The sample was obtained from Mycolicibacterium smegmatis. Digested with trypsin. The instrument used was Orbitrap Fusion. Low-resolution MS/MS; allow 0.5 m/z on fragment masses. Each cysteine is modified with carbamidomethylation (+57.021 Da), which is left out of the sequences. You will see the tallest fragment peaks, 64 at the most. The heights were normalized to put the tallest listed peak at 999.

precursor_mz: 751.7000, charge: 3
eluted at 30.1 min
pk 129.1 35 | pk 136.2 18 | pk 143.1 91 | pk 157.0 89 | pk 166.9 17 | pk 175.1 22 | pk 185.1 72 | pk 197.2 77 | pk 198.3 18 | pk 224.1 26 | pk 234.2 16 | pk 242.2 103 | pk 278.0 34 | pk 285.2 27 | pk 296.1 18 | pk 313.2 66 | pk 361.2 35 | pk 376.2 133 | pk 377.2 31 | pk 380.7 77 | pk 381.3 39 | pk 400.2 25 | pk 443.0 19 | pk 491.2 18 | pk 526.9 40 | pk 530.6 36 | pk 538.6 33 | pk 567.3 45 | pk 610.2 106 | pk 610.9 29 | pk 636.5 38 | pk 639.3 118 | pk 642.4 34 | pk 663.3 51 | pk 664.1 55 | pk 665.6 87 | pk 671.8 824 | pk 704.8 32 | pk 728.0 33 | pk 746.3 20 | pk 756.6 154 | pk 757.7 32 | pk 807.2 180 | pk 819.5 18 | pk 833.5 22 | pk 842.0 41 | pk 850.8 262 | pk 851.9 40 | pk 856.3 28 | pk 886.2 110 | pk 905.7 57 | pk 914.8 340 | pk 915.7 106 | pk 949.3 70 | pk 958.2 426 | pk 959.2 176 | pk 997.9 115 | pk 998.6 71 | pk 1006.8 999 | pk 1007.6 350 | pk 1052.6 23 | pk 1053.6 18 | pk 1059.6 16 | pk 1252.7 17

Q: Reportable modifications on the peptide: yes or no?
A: No reportable modification.

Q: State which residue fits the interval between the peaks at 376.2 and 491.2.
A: That is a gap of 115.0, so it matches aspartate (D) (residue mass 115.0).

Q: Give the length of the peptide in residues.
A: Number of residues: 23.

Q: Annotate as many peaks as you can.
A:
y1 175.1
y4 376.2
y5 491.2
y7++ 380.7
y10 1059.6
y12++ 663.3
y14++ 756.6
y15++ 807.2
y16++ 850.8
y17++ 886.2
y18++ 914.8
y18+++ 610.2
y19++ 958.2
y19+++ 639.3
y20++ 1006.8
y20+++ 671.8
b2 143.1
b3 242.2
y1-H2O 157.0
y20-H2O+++ 665.6
b3-H2O 224.1
y20-H2O++ or y20-NH3++ 997.9
y4 isotope 377.2

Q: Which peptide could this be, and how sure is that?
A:
1) AAVPSGASTGEHEAVELRDGGSR, probability 0.99

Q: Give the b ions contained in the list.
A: b2 and b3.